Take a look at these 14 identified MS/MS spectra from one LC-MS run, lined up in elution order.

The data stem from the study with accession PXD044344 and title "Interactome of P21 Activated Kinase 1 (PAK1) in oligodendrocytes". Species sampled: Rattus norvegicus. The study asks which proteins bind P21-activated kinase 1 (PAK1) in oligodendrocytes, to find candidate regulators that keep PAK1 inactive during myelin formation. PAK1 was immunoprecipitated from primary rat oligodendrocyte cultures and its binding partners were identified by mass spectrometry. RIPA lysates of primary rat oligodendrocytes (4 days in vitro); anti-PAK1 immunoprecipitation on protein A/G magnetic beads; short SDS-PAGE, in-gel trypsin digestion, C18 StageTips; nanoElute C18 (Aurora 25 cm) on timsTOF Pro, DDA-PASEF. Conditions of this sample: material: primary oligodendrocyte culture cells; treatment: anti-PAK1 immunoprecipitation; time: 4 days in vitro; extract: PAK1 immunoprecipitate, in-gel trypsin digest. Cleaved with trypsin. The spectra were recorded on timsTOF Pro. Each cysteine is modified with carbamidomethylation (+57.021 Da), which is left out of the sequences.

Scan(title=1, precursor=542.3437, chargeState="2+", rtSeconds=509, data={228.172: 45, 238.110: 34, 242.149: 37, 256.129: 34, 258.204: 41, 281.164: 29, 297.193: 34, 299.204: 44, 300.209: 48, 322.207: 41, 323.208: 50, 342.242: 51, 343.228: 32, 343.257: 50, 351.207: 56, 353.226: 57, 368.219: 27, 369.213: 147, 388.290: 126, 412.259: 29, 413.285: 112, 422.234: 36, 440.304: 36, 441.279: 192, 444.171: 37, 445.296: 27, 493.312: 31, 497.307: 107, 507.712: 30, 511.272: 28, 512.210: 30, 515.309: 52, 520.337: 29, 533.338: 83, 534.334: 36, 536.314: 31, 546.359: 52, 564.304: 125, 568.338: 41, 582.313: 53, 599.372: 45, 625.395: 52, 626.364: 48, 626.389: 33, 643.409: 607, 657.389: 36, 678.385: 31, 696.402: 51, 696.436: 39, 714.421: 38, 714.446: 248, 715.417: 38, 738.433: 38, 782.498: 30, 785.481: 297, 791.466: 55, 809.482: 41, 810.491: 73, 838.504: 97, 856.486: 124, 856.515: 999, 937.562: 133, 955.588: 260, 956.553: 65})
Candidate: KVAAAPGTLKK, 0.99
Modified residues: none
Mass error: -7.7 ppm
Backbone bonds with an ion: 9 of 10
Annotated peaks:
388.290 → y3+
546.359 → y5+
643.409 → y6+
322.207 → y6++
714.446 → y7+
785.481 → y8+
856.515 → y9+
955.588 → y10+
228.172 → b2+
299.204 → b3+
441.279 → b5+
696.402 → b8+
809.482 → b9+
937.562 → b10+
625.395 → y6-H2O+
626.389 → y6-NH3+
696.436 → y7-H2O+
838.504 → y9-H2O+
678.385 → b8-H2O+
791.466 → b9-H2O+
413.285 → a5+
533.338 → parent-H2O++
242.149 → VAA internal
256.129 → PGT internal
369.213 → PGTL internal
497.307 → PGTLK internal

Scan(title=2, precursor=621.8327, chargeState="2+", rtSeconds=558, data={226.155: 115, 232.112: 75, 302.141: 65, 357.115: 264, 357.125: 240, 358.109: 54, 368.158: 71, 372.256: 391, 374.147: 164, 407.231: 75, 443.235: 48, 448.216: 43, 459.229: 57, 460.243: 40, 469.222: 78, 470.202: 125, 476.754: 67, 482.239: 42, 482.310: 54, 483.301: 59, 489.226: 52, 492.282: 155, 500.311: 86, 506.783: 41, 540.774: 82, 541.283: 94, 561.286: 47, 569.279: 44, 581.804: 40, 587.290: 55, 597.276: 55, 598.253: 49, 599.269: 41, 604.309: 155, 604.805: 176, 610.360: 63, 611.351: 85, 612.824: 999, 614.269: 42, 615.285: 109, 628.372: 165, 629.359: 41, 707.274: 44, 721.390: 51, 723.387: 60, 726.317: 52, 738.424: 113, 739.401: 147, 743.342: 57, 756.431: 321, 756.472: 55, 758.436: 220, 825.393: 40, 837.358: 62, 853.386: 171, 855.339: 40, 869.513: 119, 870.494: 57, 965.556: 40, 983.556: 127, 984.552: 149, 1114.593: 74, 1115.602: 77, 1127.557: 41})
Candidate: QMNLQQQPKK, 0.99
Modified residues: none
Mass error: -3.4 ppm
Backbone bonds with an ion: 7 of 9
Annotated peaks:
372.256 → y3+
500.311 → y4+
628.372 → y5+
756.431 → y6+
869.513 → y7+
983.556 → y8+
492.282 → y8++
1114.593 → y9+
374.147 → b3+
615.285 → b5+
743.342 → b6+
611.351 → y5-NH3+
739.401 → y6-NH3+
357.125 → b3-NH3+
469.222 → b4-H2O+
470.202 → b4-NH3+
597.276 → b5-H2O+
598.253 → b5-NH3+
726.317 → b6-NH3+
853.386 → b7-H2O+
232.112 → a2+
587.290 → a5+
612.824 → parent-H2O++
226.155 → PK internal
984.552 → y8+ M+1
1115.602 → y9+ M+1

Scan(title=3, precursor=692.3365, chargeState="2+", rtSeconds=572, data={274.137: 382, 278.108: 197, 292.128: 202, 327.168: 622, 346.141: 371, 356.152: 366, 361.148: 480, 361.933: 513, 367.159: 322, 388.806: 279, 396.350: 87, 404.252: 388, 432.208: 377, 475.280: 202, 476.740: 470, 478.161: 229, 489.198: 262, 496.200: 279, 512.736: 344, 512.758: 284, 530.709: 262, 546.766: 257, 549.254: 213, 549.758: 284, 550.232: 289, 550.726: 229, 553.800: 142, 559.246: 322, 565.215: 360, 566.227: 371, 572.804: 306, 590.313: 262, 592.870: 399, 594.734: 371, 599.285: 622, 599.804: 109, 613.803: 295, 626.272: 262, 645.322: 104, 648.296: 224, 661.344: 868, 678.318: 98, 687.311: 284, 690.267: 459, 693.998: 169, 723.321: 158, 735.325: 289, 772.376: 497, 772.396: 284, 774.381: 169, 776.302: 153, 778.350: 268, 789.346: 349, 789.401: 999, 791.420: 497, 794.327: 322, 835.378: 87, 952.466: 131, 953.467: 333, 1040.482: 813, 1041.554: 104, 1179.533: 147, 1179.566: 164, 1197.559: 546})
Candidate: SVSASYQADAKEK, 0.99
Modified residues: none
Mass error: -6.7 ppm
Backbone bonds with an ion: 8 of 12
Annotated peaks:
404.252 → y3+
475.280 → y4+
590.313 → y5+
661.344 → y6+
789.401 → y7+
952.466 → y8+
476.740 → y8++
1197.559 → y11+
599.285 → y11++
274.137 → b3+
432.208 → b5+
723.321 → b7+
772.376 → y7-NH3+
546.766 → y10-H2O++
1179.566 → y11-H2O+
327.168 → b4-H2O+

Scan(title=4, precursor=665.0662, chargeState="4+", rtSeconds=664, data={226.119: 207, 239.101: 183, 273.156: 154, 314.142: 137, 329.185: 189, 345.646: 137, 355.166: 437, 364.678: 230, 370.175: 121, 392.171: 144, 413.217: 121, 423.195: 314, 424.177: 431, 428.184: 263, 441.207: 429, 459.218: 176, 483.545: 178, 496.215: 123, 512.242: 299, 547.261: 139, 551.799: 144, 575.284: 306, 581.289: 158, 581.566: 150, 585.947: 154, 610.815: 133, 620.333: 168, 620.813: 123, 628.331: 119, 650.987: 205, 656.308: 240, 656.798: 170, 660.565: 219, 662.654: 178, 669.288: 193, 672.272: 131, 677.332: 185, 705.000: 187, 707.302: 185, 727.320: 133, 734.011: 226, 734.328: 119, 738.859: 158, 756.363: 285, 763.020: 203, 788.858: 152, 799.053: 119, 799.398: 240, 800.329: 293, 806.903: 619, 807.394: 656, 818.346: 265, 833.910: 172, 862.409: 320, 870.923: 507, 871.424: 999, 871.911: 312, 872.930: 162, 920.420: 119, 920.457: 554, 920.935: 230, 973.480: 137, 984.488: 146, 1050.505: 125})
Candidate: QATASACQVQTASDHKDTVSHSSLK, 0.90
Modified residues: only the fixed ones
Mass error: -5.8 ppm
Backbone bonds with an ion: 8 of 24
Annotated peaks:
973.480 → y9+
677.332 → y12++
756.363 → y14++
806.903 → y15++
870.923 → y16++
920.457 → y17++
984.488 → y18++
459.218 → b5+
818.346 → b8+
610.815 → y11-H2O++
862.409 → y16-NH3++
355.166 → b4-NH3+
441.207 → b5-H2O+
512.242 → b6-H2O+
672.272 → b7-H2O+
800.329 → b8-H2O+
273.156 → a3+
660.565 → parent-H2O++++
496.215 → DHKD internal
871.424 → y16++ M+1

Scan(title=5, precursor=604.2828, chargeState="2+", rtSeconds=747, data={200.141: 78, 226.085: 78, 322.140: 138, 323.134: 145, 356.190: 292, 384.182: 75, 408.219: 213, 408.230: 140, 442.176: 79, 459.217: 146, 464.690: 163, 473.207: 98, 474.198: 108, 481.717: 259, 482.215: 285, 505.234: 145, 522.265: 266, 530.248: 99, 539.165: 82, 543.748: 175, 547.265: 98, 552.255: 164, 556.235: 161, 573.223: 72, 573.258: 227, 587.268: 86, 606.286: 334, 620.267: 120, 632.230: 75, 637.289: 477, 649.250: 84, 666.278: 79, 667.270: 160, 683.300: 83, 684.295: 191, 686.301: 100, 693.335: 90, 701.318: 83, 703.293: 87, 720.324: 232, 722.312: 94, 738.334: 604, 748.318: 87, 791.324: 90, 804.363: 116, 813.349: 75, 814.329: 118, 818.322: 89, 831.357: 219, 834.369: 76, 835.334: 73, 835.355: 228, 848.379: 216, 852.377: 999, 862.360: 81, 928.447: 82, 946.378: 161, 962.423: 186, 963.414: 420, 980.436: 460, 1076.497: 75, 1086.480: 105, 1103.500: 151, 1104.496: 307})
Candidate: NLQNTDNKFN, 0.99
Modified residues: none
Mass error: -9.8 ppm
Backbone bonds with an ion: 8 of 9
Annotated peaks:
408.219 → y3+
522.265 → y4+
637.289 → y5+
738.334 → y6+
852.377 → y7+
980.436 → y8+
547.265 → y9++
356.190 → b3+
686.301 → b6+
928.447 → b8+
505.234 → y4-NH3+
620.267 → y5-NH3+
720.324 → y6-H2O+
834.369 → y7-H2O+
835.355 → y7-NH3+
962.423 → y8-H2O+
963.414 → y8-NH3+
481.717 → y8-H2O++
482.215 → y8-NH3++
1076.497 → y9-NH3+
200.141 → a2+
459.217 → TDNK internal

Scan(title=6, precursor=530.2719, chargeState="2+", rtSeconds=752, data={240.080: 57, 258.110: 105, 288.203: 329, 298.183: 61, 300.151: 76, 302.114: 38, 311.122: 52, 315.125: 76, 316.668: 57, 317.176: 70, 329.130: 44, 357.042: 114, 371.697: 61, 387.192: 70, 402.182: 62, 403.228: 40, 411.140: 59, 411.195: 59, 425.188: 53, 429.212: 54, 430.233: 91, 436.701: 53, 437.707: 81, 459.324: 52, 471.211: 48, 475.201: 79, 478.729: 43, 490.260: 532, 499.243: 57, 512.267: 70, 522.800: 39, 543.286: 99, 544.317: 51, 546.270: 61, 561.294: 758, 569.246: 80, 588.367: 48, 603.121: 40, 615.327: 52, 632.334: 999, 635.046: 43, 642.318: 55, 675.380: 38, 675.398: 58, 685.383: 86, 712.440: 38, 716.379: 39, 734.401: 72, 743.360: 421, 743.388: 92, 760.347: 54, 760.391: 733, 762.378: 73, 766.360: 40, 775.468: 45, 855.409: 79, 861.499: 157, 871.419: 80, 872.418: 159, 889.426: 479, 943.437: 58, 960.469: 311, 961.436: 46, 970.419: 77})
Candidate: VAEQAASDLR, 0.99
Modified residues: none
Mass error: -6.0 ppm
Backbone bonds with an ion: 8 of 9
Annotated peaks:
288.203 → y2+
403.228 → y3+
490.260 → y4+
561.294 → y5+
632.334 → y6+
316.668 → y6++
760.391 → y7+
889.426 → y8+
960.469 → y9+
300.151 → b3+
499.243 → b5+
543.286 → y5-H2O+
743.360 → y7-NH3+
371.697 → y7-H2O++
871.419 → y8-H2O+
872.418 → y8-NH3+
436.701 → y8-NH3++
943.437 → y9-NH3+

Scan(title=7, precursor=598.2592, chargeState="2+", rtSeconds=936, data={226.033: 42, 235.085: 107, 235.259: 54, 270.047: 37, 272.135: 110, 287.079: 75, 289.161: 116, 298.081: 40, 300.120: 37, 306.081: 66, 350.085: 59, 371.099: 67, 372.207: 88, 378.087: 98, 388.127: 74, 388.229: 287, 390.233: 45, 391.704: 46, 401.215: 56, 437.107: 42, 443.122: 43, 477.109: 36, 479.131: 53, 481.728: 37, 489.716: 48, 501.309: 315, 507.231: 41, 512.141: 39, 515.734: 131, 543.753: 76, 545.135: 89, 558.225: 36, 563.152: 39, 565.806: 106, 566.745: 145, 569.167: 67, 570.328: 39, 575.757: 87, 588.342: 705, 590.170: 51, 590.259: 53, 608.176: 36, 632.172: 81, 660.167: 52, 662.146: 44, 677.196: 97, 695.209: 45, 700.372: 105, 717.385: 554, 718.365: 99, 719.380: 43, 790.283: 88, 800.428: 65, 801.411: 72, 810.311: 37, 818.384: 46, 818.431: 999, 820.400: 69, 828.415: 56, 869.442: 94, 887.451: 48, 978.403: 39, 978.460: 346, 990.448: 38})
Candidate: M[Oxidation]GENCSVLNR, 0.85; or other, 0.15
Modified residues: oxidation on M1
Mass error: -6.9 ppm
Backbone bonds with an ion: 3 of 9
Annotated peaks:
289.161 → y2+
501.309 → y4+
588.342 → y5+
608.176 → b5+
695.209 → b6+
272.135 → y2-NH3+
570.328 → y5-H2O+
515.734 → y9-H2O++
590.170 → b5-H2O+
677.196 → b6-H2O+

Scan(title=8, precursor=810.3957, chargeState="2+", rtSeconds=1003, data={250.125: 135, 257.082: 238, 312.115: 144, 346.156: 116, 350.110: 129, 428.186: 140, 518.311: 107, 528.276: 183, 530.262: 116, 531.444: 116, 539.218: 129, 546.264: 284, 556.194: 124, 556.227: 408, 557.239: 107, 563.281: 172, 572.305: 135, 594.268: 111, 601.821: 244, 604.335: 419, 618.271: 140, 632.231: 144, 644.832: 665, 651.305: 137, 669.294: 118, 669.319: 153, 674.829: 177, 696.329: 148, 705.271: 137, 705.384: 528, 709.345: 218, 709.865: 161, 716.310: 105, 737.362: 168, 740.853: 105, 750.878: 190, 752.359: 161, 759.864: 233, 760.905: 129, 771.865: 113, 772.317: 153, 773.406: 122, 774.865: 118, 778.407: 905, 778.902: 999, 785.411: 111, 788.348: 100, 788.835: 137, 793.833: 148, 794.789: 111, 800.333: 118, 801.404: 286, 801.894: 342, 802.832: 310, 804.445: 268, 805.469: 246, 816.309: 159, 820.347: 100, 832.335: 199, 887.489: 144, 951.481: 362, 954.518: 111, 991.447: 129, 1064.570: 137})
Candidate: TTESHLM[Oxidation]VTSQTLR, 0.90
Modified residues: oxidation on M7
Mass error: -13.3 ppm
Backbone bonds with an ion: 8 of 13
Annotated peaks:
604.335 → y5+
705.384 → y6+
804.445 → y7+
951.481 → y8+
1064.570 → y9+
644.832 → y11++
709.345 → y12++
759.864 → y13++
556.227 → b5+
669.319 → b6+
887.489 → y8-CH4SO+
750.878 → y13-H2O++
651.305 → b6-H2O+
801.404 → parent-H2O++
801.894 → parent-NH3++

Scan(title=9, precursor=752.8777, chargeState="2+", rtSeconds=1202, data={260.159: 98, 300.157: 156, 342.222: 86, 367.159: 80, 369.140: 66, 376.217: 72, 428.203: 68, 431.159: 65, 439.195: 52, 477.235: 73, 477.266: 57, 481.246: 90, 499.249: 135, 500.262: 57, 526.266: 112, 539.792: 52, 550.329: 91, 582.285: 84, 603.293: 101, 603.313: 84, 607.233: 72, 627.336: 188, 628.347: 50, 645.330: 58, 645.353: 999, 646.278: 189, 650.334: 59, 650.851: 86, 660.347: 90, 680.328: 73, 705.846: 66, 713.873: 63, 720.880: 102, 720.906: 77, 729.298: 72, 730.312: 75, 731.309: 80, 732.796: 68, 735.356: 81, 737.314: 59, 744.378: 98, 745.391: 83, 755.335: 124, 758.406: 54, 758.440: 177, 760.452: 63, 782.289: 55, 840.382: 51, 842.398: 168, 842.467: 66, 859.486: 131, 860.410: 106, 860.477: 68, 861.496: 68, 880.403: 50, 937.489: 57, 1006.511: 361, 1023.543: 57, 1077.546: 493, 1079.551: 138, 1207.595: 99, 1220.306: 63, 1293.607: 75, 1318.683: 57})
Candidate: ADLQAM[Oxidation]TIPATQTK, 0.99
Modified residues: oxidation on M6
Mass error: -12.9 ppm
Backbone bonds with an ion: 9 of 13
Annotated peaks:
376.217 → y3+
477.266 → y4+
645.353 → y6+
758.440 → y7+
859.486 → y8+
1006.511 → y9+
1077.546 → y10+
603.313 → y11++
1318.683 → y12+
300.157 → b3+
499.249 → b5+
646.278 → b6+
860.410 → b8+
627.336 → y6-H2O+
842.467 → y8-NH3+
650.851 → y12-H2O++
481.246 → b5-H2O+
582.285 → b6-CH4SO+
730.312 → b7-NH3+
842.398 → b8-H2O+
720.880 → parent-CH4SO++
744.378 → parent-NH3++

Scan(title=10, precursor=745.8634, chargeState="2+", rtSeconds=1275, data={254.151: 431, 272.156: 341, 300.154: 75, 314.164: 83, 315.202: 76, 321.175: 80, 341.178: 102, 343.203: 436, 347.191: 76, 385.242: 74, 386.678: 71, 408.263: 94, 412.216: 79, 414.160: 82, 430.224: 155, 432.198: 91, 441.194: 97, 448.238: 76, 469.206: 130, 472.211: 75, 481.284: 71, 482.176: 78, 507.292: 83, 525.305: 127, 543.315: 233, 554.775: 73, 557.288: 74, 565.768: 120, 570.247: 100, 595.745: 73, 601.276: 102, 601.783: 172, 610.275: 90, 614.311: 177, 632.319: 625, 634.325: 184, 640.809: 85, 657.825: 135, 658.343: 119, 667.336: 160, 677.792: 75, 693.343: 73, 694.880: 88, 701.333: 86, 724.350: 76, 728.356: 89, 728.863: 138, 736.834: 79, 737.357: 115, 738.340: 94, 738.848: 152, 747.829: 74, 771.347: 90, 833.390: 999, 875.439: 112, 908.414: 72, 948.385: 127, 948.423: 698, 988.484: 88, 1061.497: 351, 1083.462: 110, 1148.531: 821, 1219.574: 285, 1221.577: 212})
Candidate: ASLASLDSNPSTAEK, 0.99
Modified residues: none
Mass error: -9.2 ppm
Backbone bonds with an ion: 8 of 14
Annotated peaks:
347.191 → y3+
448.238 → y4+
632.319 → y6+
833.390 → y8+
948.423 → y9+
1061.497 → y10+
1148.531 → y11+
1219.574 → y12+
272.156 → b3+
343.203 → b4+
430.224 → b5+
543.315 → b6+
658.343 → b7+
614.311 → y6-H2O+
728.356 → y7-H2O+
565.768 → y11-H2O++
601.783 → y12-NH3++
657.825 → y13-H2O++
701.333 → y14-H2O++
254.151 → b3-H2O+
412.216 → b5-H2O+
525.305 → b6-H2O+
315.202 → a4+
737.357 → parent-NH3++
385.242 → LASL internal
414.160 → DSNP internal

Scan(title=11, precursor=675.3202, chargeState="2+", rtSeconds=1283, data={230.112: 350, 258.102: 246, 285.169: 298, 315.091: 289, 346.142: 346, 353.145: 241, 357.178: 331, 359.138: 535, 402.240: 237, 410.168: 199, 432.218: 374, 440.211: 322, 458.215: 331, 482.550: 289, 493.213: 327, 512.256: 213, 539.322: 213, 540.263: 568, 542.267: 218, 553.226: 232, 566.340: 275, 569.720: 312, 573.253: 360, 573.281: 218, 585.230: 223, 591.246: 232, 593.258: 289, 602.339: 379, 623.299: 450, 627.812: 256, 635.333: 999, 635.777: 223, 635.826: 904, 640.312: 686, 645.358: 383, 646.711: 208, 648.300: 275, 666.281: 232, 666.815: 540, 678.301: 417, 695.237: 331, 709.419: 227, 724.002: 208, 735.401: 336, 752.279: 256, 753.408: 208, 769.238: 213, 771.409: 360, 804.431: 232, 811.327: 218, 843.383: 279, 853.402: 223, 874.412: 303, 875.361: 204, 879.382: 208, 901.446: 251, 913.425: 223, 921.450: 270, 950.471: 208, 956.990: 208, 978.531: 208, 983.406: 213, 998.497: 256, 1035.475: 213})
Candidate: ISSSTPVVEDTQS, 0.90
Modified residues: none
Mass error: -7.4 ppm
Backbone bonds with an ion: 4 of 12
Annotated peaks:
678.301 → y6+
874.412 → y8+
573.281 → b6+
771.409 → b8+
357.178 → b4-H2O+
753.408 → b8-H2O+
666.815 → parent-NH3++

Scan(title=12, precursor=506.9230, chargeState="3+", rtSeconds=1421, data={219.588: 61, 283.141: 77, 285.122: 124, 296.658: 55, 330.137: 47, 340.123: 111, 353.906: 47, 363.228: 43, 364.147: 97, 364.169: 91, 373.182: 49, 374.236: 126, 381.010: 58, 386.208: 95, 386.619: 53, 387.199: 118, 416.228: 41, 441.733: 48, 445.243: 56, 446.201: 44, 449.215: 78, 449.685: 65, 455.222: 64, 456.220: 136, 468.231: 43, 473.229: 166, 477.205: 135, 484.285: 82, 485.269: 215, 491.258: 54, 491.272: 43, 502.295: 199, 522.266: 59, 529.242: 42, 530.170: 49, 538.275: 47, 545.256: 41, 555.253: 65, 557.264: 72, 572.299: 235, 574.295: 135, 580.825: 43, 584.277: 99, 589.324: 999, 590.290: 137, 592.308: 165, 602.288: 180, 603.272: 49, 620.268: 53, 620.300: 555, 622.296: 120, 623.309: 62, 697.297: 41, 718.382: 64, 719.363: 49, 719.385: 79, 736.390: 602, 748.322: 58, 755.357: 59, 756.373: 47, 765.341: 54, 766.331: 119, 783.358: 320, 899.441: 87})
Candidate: KQESFYFSQNIK, 0.99
Modified residues: none
Mass error: -2.8 ppm
Backbone bonds with an ion: 6 of 11
Annotated peaks:
374.236 → y3+
502.295 → y4+
589.324 → y5+
736.390 → y6+
899.441 → y7+
473.229 → b4+
620.300 → b5+
783.358 → b6+
484.285 → y4-H2O+
485.269 → y4-NH3+
572.299 → y5-NH3+
718.382 → y6-H2O+
719.363 → y6-NH3+
455.222 → b4-H2O+
602.288 → b5-H2O+
603.272 → b5-NH3+
765.341 → b6-H2O+
766.331 → b6-NH3+
330.137 → SQN internal
364.147 → ESF internal
477.205 → FSQN internal

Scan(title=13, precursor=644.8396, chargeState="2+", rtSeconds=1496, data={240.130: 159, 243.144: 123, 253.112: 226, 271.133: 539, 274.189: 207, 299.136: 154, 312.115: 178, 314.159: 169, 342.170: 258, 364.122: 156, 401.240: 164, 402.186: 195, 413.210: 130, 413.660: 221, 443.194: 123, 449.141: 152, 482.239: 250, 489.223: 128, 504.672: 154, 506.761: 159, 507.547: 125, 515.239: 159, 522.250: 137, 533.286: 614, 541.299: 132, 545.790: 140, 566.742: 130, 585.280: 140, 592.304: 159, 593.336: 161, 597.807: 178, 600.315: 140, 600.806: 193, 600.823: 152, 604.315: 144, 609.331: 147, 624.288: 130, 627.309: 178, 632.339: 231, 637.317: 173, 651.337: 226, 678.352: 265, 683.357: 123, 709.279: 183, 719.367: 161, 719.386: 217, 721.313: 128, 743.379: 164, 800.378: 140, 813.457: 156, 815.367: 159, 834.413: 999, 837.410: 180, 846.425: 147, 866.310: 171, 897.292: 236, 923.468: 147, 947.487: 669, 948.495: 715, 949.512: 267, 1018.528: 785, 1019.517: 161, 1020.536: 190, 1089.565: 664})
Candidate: AQAALDSVSGLEK, 0.99
Modified residues: none
Mass error: -1.9 ppm
Backbone bonds with an ion: 6 of 12
Annotated peaks:
533.286 → y5+
719.386 → y7+
834.413 → y8+
947.487 → y9+
1018.528 → y10+
1089.565 → y11+
271.133 → b3+
342.170 → b4+
600.315 → y12-H2O++
600.806 → y12-NH3++
243.144 → a3+
948.495 → y9+ M+1

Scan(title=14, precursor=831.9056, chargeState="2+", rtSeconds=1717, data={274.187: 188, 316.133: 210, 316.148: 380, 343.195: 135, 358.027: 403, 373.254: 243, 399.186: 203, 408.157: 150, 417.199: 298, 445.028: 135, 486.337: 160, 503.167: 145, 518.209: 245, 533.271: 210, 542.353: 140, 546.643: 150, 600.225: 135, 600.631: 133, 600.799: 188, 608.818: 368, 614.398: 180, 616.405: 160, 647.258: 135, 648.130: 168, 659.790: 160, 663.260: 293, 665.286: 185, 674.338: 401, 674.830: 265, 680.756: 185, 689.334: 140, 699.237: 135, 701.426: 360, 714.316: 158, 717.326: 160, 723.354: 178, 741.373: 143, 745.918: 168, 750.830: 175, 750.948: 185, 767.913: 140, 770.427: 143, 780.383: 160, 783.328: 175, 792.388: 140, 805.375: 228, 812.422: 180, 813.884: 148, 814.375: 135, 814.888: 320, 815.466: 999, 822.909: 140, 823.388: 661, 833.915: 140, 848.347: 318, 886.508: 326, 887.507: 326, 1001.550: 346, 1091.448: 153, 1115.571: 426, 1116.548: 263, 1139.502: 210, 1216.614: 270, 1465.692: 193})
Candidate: SLDMTDNANSQLVVR, 0.99
Modified residues: none
Mass error: -4.6 ppm
Backbone bonds with an ion: 11 of 14
Annotated peaks:
274.187 → y2+
373.254 → y3+
486.337 → y4+
614.398 → y5+
701.426 → y6+
815.466 → y7+
886.508 → y8+
1115.571 → y10+
1216.614 → y11+
608.818 → y11++
674.338 → y12++
316.148 → b3+
663.260 → b6+
848.347 → b8+
822.909 → parent-H2O++
823.388 → parent-NH3++
887.507 → y8+ M+1